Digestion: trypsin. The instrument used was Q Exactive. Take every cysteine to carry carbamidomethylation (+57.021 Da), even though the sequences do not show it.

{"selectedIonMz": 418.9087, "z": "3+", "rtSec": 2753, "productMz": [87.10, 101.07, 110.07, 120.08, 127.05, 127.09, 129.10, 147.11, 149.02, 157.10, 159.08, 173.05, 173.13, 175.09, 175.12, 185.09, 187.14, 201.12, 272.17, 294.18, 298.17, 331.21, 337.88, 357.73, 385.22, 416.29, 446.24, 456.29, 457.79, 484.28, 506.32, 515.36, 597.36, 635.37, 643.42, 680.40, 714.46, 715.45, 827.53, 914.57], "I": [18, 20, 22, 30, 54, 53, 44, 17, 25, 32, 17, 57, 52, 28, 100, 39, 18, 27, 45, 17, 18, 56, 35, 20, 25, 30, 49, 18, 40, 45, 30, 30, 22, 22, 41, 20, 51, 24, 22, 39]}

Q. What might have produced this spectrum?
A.
- GDAPSLAQVLKR (high)

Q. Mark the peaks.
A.
175.12,y_1
416.29,y_3
515.36,y_4
643.42,y_5
714.46,y_6
357.73,y_6^2
827.53,y_7
914.57,y_8
457.79,y_8^2
506.32,y_9^2
337.88,y_9^3
173.05,b_2
298.17,int(PSL)
101.07,imm. Q
Likely co-fragmented peptide: LRDVITIDGVR, 3+, precursor 419.58. Ions: y_3 331.21, b_3 385.22, y_4 446.24, b_4 484.28, b_5 597.36